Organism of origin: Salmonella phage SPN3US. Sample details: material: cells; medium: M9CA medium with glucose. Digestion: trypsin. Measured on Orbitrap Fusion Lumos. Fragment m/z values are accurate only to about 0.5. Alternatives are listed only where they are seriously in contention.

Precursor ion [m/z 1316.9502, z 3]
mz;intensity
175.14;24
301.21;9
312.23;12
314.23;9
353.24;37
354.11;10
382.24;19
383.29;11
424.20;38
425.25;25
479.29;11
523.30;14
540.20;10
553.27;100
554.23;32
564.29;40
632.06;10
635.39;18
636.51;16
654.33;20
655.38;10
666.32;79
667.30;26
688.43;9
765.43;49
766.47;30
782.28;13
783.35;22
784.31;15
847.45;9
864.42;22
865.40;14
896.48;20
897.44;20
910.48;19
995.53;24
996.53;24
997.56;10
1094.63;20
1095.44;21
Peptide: SVNSM[+15.9949]GLGMM[+15.9949]GGGSLDDALGELETGSADAVVVLENDLHR
Est. probability: 0.45
Lower-ranked matches: SVNSM[+15.9949]GLGM[+15.9949]MGGGSLDDALGELETGSADAVVVLENDLHR (0.35); SVNSMGLGM[+15.9949]M[+15.9949]GGGSLDDALGELETGSADAVVVLENDLHR (0.15)
The site of the modification is ambiguous.
What each peak is under the best match: [(564.29, "a6"), (353.24, "b7^2+"), (425.25, "y3"), (175.14, "y1"), (995.53, "y8"), (783.35, "y6"), (896.48, "y7"), (654.33, "y5"), (1094.63, "y9"), (523.30, "y4-NH3"), (312.23, "y2"), (540.20, "y4"), (655.38, "y5 13C"), (301.21, "b3")]